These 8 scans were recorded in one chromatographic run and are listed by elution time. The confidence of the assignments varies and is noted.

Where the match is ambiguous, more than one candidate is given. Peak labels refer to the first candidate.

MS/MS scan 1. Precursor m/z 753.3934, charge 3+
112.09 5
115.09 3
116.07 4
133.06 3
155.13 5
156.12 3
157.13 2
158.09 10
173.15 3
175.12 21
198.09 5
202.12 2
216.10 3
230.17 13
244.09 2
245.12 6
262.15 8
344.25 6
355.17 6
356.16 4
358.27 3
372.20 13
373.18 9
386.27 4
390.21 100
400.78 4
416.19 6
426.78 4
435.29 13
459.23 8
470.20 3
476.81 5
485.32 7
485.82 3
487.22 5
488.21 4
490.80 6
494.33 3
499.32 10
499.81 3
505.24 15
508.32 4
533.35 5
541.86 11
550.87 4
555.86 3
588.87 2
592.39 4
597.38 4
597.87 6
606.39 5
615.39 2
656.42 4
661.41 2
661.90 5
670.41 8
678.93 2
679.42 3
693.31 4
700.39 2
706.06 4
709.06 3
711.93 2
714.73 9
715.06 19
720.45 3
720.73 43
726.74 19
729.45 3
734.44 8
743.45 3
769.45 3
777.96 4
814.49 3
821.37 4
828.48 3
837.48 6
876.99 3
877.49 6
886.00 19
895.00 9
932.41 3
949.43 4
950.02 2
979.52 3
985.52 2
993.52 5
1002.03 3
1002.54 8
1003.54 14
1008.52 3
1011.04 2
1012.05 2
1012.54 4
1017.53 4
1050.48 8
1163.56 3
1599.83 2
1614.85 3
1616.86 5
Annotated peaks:
112.09 imm R-NH3
158.09 y1-NH3
175.12 y1
198.09 int. SQ-H2O
216.10 int. SQ
230.17 whole tag
244.09 int. N[+0.9840]Q
245.12 y2-NH3
262.15 y2
372.20 y3-H2O
373.18 y3-NH3
386.27 b1
390.21 y3
400.78 b3++
435.29 b4-H2O++
487.22 y4-H2O
488.21 y4-NH3
499.32 b5-H2O++
499.81 b5-NH3++
505.24 y4
508.32 b5++
555.86 b6-H2O++
606.39 b7-H2O++
615.39 b7++
670.41 b8-H2O++
679.42 b8++
720.73 p-H3PO4+++
734.44 b9-H2O++
743.45 b9++
777.96 b10-H2O++
828.48 b11-H3PO4++
886.00 b12-H3PO4++
950.02 b13-H3PO4++
Match: [+229.1629]-RK[+229.1629]GSQITQQST[+79.9663]N[+0.9840]QSR (probable, 85%)

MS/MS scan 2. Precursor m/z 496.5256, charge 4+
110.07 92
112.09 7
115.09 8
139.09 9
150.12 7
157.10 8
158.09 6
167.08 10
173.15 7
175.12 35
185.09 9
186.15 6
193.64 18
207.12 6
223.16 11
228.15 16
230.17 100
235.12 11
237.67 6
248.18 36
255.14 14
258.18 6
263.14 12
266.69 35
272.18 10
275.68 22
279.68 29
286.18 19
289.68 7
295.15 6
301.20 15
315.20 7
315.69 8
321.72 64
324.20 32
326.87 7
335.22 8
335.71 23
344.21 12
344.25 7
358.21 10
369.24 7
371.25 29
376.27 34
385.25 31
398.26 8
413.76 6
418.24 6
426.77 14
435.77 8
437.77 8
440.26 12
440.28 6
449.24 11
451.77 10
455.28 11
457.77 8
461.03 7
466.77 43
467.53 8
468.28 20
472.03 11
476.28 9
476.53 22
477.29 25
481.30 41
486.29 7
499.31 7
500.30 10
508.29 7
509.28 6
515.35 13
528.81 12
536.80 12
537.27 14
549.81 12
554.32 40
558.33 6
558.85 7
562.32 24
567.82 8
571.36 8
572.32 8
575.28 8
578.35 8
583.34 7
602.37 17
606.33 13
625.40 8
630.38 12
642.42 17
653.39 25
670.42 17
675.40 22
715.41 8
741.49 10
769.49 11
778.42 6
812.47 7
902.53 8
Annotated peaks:
112.09 imm R-NH3
193.64 b1++
230.17 whole tag
258.18 y2-NH3++
266.69 y2++
286.18 b3++
315.69 y3-NH3++
324.20 y3++
335.71 b4++
376.27 y1
385.25 b5++
426.77 b6-H2O++
435.77 b6++
440.28 b2-NH3
457.77 y6-H3PO4++
472.03 p-H3PO4++++
477.29 b7-H2O++
486.29 b7++
508.29 y7-H3PO4++
515.35 y2-NH3
554.32 b3-NH3
630.38 y3-NH3
642.42 a4
653.39 b4-NH3
670.42 b4
741.49 a5
769.49 b5
Match: [+229.1629]-RANVVTTPST[+79.9663]N[+0.9840]RK[+229.1629] (probable, 85%)

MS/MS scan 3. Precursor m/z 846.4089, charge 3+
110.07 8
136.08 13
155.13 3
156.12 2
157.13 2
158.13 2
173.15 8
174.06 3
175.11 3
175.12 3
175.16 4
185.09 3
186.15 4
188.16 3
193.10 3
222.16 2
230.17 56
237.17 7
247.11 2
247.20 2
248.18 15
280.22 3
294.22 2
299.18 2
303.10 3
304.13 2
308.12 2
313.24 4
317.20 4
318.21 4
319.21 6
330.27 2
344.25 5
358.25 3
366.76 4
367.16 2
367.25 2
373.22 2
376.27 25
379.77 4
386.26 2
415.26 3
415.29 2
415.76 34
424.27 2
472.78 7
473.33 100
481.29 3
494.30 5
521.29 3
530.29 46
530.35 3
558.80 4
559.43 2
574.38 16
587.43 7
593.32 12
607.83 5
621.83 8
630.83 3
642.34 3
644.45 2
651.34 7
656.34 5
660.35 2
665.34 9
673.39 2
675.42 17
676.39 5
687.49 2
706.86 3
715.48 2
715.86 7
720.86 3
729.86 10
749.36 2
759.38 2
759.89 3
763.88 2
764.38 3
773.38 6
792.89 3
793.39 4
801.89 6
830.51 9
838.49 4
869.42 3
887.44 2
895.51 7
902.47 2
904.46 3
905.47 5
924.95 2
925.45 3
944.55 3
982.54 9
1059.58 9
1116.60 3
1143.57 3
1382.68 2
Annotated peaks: no ion series assigned
Match: unknown

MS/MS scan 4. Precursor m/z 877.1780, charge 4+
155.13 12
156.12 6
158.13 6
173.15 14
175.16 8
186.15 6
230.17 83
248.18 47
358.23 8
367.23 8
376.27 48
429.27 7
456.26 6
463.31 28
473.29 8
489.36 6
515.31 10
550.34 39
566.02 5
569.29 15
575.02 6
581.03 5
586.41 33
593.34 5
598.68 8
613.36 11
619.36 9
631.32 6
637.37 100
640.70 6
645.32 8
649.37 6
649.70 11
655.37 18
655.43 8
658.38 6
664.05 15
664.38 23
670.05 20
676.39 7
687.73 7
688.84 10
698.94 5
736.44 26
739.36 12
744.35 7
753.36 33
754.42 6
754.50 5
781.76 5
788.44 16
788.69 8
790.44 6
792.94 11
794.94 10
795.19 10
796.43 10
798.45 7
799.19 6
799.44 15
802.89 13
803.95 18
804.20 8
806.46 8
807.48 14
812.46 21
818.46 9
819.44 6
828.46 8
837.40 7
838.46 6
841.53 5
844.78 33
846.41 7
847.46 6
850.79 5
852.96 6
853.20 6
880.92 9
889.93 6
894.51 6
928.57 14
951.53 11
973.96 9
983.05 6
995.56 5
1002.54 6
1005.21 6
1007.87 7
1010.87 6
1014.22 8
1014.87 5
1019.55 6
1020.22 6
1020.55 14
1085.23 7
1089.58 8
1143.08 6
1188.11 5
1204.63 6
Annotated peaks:
230.17 whole tag
376.27 y1
463.31 y2
515.31 b2
550.34 y3
619.36 y4-H2O
637.37 y4
698.94 b8++
736.44 y5
807.48 y6
894.51 y7
951.53 y8
1020.55 y9-H3PO4
1204.63 y11-H3PO4
Match: [+229.1629]-ERPVQSLK[+229.1629]TS[+79.9663]RDT[+79.9663]SPSS[+79.9663]GSAVSSSK[+229.1629] (unlikely, 15%) / [+229.1629]-ERPVQSLK[+229.1629]TS[+79.9663]RDT[+79.9663]S[+79.9663]PSSGSAVSSSK[+229.1629] (unlikely, 15%) / [+229.1629]-ERPVQSLK[+229.1629]T[+79.9663]S[+79.9663]RDTS[+79.9663]PSSGSAVSSSK[+229.1629] (unlikely, 15%) / [+229.1629]-ERPVQSLK[+229.1629]T[+79.9663]S[+79.9663]RDTSPSS[+79.9663]GSAVSSSK[+229.1629] (unlikely, 10%)

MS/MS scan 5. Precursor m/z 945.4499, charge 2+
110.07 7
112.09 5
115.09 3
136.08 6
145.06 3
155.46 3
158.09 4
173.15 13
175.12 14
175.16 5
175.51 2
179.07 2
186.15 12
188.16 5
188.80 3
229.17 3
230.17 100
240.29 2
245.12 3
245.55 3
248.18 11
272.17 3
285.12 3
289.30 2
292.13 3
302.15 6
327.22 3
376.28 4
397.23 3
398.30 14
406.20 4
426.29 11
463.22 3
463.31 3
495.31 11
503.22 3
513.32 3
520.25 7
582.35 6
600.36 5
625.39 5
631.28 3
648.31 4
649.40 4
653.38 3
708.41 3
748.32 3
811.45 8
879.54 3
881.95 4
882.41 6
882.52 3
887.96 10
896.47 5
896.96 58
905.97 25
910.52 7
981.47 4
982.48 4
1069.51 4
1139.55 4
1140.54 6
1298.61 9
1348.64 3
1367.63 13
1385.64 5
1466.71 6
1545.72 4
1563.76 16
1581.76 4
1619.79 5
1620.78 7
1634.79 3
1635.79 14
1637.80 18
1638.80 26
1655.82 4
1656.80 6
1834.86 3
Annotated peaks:
112.09 imm R-NH3
136.08 imm Y
158.09 y1-NH3
175.12 y1
230.17 whole tag
245.12 y2-NH3
292.13 int. YAG
302.15 y3-NH3
327.22 b1
398.30 a2
406.20 y4
426.29 b2
463.22 y5
495.31 b3-H2O
503.22 y6-NH3
513.32 b3
520.25 y6
582.35 b4-H3PO4
631.28 y8-NH3
648.31 y8
653.38 b5-H3PO4
811.45 b7-H3PO4
882.41 y10
896.47 p-H3PO4++
910.52 b8-H3PO4
981.47 y11
1139.55 y13
Match: [+229.1629]-PVSS[+79.9663]AASVYAGAGGSGSR (possible, 60%) / [+229.1629]-PVSSAAS[+79.9663]VYAGAGGSGSR (unlikely, 20%) / [+229.1629]-PVS[+79.9663]SAASVYAGAGGSGSR (unlikely, 15%)

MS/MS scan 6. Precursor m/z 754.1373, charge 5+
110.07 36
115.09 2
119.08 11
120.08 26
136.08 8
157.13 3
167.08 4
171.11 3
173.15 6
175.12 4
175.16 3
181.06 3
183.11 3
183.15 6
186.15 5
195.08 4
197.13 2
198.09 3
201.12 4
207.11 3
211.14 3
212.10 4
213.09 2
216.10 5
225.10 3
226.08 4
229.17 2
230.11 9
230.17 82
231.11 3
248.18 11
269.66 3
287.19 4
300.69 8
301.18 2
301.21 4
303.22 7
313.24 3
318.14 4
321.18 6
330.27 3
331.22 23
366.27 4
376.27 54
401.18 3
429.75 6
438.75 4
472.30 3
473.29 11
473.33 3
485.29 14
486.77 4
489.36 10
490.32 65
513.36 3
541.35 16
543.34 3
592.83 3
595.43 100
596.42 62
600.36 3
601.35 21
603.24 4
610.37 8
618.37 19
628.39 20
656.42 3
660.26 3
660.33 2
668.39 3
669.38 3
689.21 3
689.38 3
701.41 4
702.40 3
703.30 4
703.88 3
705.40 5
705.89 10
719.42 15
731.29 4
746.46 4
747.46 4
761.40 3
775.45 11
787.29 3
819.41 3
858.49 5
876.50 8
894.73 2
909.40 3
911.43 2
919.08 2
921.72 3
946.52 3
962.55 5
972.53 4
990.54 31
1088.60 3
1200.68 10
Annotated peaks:
110.07 imm H
120.08 imm F
171.11 int. AV
183.11 int. LS-H2O
183.15 int. PL-CO
198.09 int. TN-H2O
201.12 int. LS
211.14 int. PL
212.10 int. NP
216.10 int. TN
230.11 int. TQ
230.17 whole tag
301.18 y3-NH3++
303.22 a1
331.22 b1
376.27 y1
401.18 int. DER
473.29 y2-NH3
490.32 y2
513.36 a3
541.35 b3
601.35 y3-NH3
610.37 b4-H2O
618.37 y3
628.39 b4
660.33 int. PLSFTN
669.38 b10++
701.41 y4-H2O
702.40 y4-NH3
703.88 b11-H3PO4++
719.42 y4
747.46 a5
761.40 b12-H3PO4++
775.45 b5
858.49 b6-H2O
876.50 b6
962.55 a7
972.53 b7-H2O
990.54 b7
1200.68 b9
Match: [+229.1629]-TPLSFTNPLHS[+79.9663]DDSDS[+79.9663]DERNSDGAVTQNK[+229.1629] isolated at M+1 (unlikely, 30%) / [+229.1629]-TPLSFTNPLHS[+79.9663]DDSDSDERNS[+79.9663]DGAVTQNK[+229.1629] isolated at M+1 (unlikely, 25%) / [+229.1629]-TPLSFTNPLHS[+79.9663]DDS[+79.9663]DSDERNSDGAVTQNK[+229.1629] isolated at M+1 (unlikely, 25%) / [+229.1629]-TPLSFTNPLHS[+79.9663]DDSDS[+79.9663]DERN[+0.9840]SDGAVTQNK[+229.1629] (unlikely, 10%)

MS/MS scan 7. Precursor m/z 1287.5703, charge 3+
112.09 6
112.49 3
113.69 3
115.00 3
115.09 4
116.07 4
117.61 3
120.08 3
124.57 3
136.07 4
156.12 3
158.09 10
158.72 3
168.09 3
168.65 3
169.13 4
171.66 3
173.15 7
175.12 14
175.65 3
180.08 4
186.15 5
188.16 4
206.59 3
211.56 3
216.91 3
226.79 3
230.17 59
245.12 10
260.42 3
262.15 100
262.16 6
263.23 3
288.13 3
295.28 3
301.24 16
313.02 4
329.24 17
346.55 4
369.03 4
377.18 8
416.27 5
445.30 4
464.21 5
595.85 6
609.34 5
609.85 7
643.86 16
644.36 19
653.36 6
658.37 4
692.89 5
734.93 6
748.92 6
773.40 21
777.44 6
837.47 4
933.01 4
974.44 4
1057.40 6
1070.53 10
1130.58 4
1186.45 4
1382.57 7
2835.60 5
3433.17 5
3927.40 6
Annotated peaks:
112.09 imm R-NH3
120.08 imm F
136.07 imm Y
158.09 y1-NH3
175.12 y1
230.17 whole tag
245.12 y2-NH3
262.15 y2
301.24 a1
329.24 b1
377.18 y3
416.27 b2
445.30 int. SK[+229.1629]
464.21 y4
609.34 b7++
609.85 b7++ isotope
643.86 b8-H3PO4++
644.36 b8-H3PO4++ isotope
658.37 b4
748.92 b10-H3PO4++
773.40 b5
777.44 b11-H3PO4++
1057.40 y9
1186.45 y10
1382.57 y12
Match: [+229.1629]-VSNQDSK[+229.1629]S[+79.9663]PLGFYC[+57.0215]DQNPVESSMC[+57.0215]QSN[+0.9840]SR (probable, 90%)

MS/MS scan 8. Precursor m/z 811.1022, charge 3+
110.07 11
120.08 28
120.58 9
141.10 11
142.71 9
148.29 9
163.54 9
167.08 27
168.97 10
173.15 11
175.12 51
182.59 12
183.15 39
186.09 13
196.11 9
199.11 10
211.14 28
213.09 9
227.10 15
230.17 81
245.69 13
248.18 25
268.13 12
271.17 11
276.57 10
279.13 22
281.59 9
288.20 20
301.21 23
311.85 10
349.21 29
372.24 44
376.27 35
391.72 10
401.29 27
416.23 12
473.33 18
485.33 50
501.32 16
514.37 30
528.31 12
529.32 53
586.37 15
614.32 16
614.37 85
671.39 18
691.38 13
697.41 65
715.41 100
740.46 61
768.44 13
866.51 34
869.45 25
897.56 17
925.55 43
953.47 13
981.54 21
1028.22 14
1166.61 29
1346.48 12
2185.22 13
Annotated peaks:
175.12 y1
183.15 int. PI-CO
186.09 int. QG
199.11 int. TP
211.14 int. PI
227.10 int. PE
230.17 whole tag
271.17 y2-NH3
288.20 y2
301.21 b1
372.24 b2
401.29 y3
485.33 b3
514.37 y4
586.37 a4
614.37 b4
697.41 b5-H2O
715.41 b5
740.46 y6
866.51 y8-H3PO4
897.56 a7
925.55 b7
981.54 y9-H3PO4
1166.61 y11-H3PO4
Match: [+229.1629]-AALETPIIQGQDGS[+79.9663]PELLIR isolated at M+1 (confident, 98%)

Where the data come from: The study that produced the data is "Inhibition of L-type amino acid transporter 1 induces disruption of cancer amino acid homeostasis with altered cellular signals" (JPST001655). The biological material was derived from Homo sapiens. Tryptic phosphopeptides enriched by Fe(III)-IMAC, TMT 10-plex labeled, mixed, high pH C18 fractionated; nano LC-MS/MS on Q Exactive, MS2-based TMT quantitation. Recorded for this sample: material: biliary tract cancer cells; strain: KKU-100; time: 15 min; extract: Fe(III)-IMAC phosphopeptide enrichment. Protease for the digest: trypsin. The data come from Q Exactive.